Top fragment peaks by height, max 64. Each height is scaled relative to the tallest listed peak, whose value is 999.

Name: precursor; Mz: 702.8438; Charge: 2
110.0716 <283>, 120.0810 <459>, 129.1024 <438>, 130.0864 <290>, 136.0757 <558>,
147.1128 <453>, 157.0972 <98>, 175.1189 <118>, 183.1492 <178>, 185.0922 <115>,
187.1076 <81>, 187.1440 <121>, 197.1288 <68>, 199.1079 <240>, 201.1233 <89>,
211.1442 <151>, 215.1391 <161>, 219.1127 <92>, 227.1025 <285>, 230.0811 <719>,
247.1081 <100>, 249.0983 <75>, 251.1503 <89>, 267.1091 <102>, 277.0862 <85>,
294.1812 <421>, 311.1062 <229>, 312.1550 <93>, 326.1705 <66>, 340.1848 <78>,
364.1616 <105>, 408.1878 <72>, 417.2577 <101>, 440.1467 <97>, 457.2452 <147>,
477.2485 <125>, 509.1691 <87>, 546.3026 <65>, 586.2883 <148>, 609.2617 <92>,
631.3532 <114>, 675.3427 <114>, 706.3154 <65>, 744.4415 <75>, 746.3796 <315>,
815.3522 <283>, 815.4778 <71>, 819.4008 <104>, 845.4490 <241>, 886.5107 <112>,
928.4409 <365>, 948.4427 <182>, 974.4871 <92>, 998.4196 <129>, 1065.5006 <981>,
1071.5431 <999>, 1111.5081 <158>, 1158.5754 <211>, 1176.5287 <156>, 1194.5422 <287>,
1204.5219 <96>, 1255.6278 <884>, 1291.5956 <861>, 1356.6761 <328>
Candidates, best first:
1. LPEHLNDEYFK	0.99
Modified residues: none; Calculated monoisotopic mass: 1403.6721 Da; Precursor mass error: +0.7 ppm; Matched intensity: 55%; Bond coverage: 9 of 10; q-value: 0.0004; Measured neutral mass: 1403.673 Da; Residues the ladder does not order: N6-D7
Fragment matches:
mz,ion
110.0716,imm(H)
120.0810,imm(F)
129.1024,y1-H2O
130.0864,y1-NH3
136.0757,imm(Y)
147.1128,y1
183.1492,a2
199.1079,int(PE-CO)
211.1442,b2
227.1025,int(PE)
249.0983,int(EH-H2O)
251.1503,int(HL)
267.1091,int(EH)
294.1812,y2
340.1848,b3
364.1616,int(PEH)
457.2452,y3
477.2485,b4
586.2883,y4
706.3154,int(PEHLND)
815.3522,y6
819.4008,b7
928.4409,y7
948.4427,b8
1065.5006,y8
1111.5081,b9
1176.5287,y9-H2O
1194.5422,y9
1291.5956,y10

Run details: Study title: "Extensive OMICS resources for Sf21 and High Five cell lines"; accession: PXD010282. Organisms in this study: Spodoptera frugiperda and Trichoplusia ni. The sample: strain: Sf21; material: cells; extract: tryptic peptides, high pH reversed-phase prefractionated; method: MaxQuant Andromeda peak list, HCD FTMS. The proteins had been digested by trypsin. These are deconvoluted peaks, so an ion of higher charge, the precursor included, can appear at its 1+ m/z.